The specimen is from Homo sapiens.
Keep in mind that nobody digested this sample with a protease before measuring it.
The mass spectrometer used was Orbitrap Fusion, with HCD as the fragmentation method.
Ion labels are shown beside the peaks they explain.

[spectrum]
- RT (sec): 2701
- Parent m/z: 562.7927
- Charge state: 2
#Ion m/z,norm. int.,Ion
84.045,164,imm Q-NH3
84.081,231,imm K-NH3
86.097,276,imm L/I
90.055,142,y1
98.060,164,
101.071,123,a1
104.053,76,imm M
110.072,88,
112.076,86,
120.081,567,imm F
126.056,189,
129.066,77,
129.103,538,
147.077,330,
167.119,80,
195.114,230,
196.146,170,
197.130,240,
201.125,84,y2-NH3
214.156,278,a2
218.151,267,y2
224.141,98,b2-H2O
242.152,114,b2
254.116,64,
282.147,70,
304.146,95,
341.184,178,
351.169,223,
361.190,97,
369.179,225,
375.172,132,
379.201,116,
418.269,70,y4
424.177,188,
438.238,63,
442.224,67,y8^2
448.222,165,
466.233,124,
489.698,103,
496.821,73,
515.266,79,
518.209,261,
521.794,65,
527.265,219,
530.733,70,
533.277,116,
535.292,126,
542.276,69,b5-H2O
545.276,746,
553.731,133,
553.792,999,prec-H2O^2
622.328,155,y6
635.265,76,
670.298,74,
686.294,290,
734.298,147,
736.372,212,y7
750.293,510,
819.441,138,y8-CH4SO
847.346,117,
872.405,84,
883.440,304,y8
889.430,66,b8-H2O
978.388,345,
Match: QLFNGM[Oxidation]TVKA
Match confidence: secure, 99%
Molecular formula: C49H81N13O15S
Calculated mass: 1123.5696 Da
Cleavages seen: 6 of 9
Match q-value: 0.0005
Protein: E3 ubiquitin-protein ligase listerin (LTN1, O94822)
Residues: 1619-1628
Taxon: Homo sapiens
Neutral mass: 1123.571 Da
Residues the ladder does not order: Q1-L2, G5-M6, T7-V8